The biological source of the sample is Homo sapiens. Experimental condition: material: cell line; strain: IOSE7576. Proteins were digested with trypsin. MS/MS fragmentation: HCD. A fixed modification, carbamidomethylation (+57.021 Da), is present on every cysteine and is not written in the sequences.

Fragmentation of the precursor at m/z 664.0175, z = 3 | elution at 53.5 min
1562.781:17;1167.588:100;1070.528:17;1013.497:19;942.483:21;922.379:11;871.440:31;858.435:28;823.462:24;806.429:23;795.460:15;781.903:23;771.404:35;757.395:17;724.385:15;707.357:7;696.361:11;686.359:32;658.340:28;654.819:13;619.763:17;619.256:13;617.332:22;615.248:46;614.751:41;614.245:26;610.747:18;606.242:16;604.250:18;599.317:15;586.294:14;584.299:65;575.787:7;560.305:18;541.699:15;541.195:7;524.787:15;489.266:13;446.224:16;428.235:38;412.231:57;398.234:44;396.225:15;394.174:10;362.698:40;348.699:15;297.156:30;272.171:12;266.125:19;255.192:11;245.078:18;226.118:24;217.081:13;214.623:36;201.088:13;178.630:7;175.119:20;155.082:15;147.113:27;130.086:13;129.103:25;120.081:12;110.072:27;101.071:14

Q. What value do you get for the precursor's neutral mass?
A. First m/z − 1.00728, then × 3: 1989.031 Da.

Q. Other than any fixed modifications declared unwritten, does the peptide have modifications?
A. No modifications to list.

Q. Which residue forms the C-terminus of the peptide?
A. It is arginine (R).

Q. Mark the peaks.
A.
m/z 175.119: y(1)
m/z 272.171: y(2)
m/z 599.317: y(5)
m/z 686.359: y(6)
m/z 757.395: y(7)
m/z 871.440: y(8)
m/z 942.483: y(9)
m/z 1013.497: y(10)
m/z 1070.528: y(11)
m/z 1167.588: y(12)
m/z 584.299: y(12)++
m/z 1562.781: y(17)
m/z 781.903: y(17)++
m/z 428.235: b(3)
m/z 214.623: b(3)++
m/z 724.385: b(7)
m/z 362.698: b(7)++
m/z 823.462: b(8)
m/z 412.231: b(8)++
m/z 489.266: b(10)++
m/z 524.787: b(11)++
m/z 560.305: b(12)++
m/z 617.332: b(13)++
m/z 696.361: b(15)++
m/z 575.787: y(12)-NH3++
m/z 707.357: b(7)-NH3
m/z 806.429: b(8)-NH3
m/z 795.460: a(8)
m/z 658.340: parent-NH3+++
m/z 155.082: int PG
m/z 226.118: int QP
m/z 297.156: int PGAA
m/z 396.225: int PGAAV
m/z 101.071: immonium Q

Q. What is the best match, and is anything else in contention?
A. {"RRDPGAAVPGAANASAQQPR": 0.99}